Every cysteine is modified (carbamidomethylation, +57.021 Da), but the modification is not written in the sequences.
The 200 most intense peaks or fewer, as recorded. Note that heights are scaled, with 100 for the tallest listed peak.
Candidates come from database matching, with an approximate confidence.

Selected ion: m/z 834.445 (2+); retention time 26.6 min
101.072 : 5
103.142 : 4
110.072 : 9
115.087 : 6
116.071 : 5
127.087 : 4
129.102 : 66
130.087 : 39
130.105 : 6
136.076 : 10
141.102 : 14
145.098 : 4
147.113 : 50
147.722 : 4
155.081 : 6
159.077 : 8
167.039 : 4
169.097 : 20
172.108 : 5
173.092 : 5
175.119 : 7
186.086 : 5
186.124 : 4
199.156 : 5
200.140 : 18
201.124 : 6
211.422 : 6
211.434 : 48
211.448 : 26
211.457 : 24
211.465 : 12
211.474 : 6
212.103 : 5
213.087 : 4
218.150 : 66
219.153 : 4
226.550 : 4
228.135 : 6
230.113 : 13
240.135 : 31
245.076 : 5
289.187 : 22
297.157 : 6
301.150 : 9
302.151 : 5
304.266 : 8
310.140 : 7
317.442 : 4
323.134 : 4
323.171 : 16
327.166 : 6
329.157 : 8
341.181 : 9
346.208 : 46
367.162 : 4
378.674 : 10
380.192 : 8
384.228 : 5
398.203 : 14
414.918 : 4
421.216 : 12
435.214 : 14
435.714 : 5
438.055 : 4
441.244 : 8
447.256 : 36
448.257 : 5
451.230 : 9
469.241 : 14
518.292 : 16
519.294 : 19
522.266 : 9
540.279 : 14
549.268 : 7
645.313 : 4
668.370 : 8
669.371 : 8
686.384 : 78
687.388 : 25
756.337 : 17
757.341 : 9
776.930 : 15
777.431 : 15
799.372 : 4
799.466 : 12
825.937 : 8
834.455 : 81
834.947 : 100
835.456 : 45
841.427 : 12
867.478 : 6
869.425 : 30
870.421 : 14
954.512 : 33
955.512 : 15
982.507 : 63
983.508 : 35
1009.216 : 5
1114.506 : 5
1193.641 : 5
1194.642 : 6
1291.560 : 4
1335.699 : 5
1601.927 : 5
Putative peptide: DGRGAGQNIIPAATGAAK
Confidence: high
Runners-up: nothing close
Mods: none; Monoisotopic mass: 1666.8751 Da; Explained intensity: 61%; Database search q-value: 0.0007; Neutral mass: 1666.875 Da
Fragment assignments:
686.384 → y8
129.102 → y1-H2O
218.150 → y2
982.507 → b10
147.113 → y1
346.208 → y4
130.087 → y1-NH3
447.256 → y5
983.508 → b10 isotope
954.512 → a10
240.135 → PAA internal
869.425 → b9
687.388 → y8 isotope
289.187 → y3
169.097 → PA internal
200.140 → y2-H2O
756.337 → b8
518.292 → y6
776.930 → y17 2+
955.512 → a10 isotope
777.431 → y17 2+ isotope
540.279 → b11 2+
469.241 → PAATGA internal
870.421 → b9 isotope
398.203 → PAATG internal
141.102 → PA-CO internal
435.214 → b9 2+
230.113 → ATG internal
841.427 → a9
799.466 → y9
341.181 → PAAT internal
301.150 → AATG internal
757.341 → b8 isotope
329.157 → b3
668.370 → y8-H2O
159.077 → TG internal
825.937 → precursor-NH3 2+
1194.642 → y13-NH3
201.124 → y2-NH3
228.135 → NI internal
155.081 → AT-H2O internal
130.105 → y1-H2O isotope
212.103 → ATG-H2O internal
173.092 → AT internal
448.257 → y5 isotope
101.072 → Imm-Q
435.714 → b9 2+ isotope
186.086 → GQ internal
219.153 → y2 isotope
145.098 → AT-CO internal

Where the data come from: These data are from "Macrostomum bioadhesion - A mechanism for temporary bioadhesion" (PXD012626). Organism of origin: Macrostomum lignano. Sample conditions: strain: DV1. Protein digestion was performed with trypsin. Spectra from Q Exactive, fragmentation method HCD.